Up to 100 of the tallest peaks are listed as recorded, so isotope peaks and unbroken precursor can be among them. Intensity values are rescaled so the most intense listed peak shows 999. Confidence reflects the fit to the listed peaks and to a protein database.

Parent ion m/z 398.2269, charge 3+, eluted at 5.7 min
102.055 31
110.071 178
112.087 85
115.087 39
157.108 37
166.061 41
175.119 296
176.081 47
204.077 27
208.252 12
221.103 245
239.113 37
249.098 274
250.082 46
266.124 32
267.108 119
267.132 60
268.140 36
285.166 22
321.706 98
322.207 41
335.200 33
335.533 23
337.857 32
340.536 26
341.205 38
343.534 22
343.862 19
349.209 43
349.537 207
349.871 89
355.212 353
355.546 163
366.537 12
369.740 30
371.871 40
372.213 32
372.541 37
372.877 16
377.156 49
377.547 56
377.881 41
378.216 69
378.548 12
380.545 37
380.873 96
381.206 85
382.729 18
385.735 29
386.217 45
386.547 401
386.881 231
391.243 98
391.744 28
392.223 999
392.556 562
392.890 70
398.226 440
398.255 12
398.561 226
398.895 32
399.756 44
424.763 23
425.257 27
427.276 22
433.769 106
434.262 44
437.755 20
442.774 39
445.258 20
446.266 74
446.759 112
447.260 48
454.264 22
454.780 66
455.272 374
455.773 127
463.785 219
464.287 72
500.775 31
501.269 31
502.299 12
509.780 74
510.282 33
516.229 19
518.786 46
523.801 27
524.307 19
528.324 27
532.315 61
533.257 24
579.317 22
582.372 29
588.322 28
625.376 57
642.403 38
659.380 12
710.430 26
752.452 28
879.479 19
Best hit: EHQRPTLRR (99%)
Formula: C49H85N21O14
Calculated mass: 1191.6585 Da
Explained intensity: 64%
Bonds covered: 4 of 8
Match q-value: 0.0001
Precursor neutral mass: 1191.659 Da
Assignments: a1+ (102.06), immonium H (110.07), immonium R-NH3 (112.09), y1-H2O+ (157.11), y1+ (175.12), a2+ (239.11), b2-H2O+ (249.10), int HQ (266.12), b2+ (267.11), b4-H2O++ (267.13), int QR (285.17), y5++ (321.71), y5++ isotope (322.21), y8+++ (355.21), y8+++ isotope (355.55), b3-H2O+ (377.16), y6-NH3++ (391.24), y6-NH3++ isotope (391.74), precursor-H2O+++ (392.22), precursor-H2O+++ isotope (392.56), precursor-H2O+++ 2nd isotope (392.89), precursor+++ (398.23), precursor+++ isotope (398.56), precursor+++ 2nd isotope (398.90), y3-NH3+ (427.28), y7-H2O++ (454.78), y7-NH3++ (455.27), y7-NH3++ isotope (455.77), y7++ (463.79), y7++ isotope (464.29), b8-H2O++ (500.78), b8-NH3++ (501.27), b8++ (509.78), b8++ isotope (510.28), y8-NH3++ (523.80), y8-NH3++ isotope (524.31), y4-NH3+ (528.32), y8++ (532.32), b4-H2O+ (533.26), y5-NH3+ (625.38), y5+ (642.40)

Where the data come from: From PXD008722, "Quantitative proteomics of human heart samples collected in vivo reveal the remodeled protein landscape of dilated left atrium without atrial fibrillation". Organism: Homo sapiens. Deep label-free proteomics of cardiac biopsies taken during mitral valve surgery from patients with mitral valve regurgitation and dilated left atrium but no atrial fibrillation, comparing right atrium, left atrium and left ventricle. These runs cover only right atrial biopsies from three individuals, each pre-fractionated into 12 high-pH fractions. Sample conditions: material: right atrium biopsy; clinical group: mitral valve regurgitation; fraction: 5. Protease for the digest: trypsin. Fragmentation was carried out by HCD, with Q Exactive as the instrument.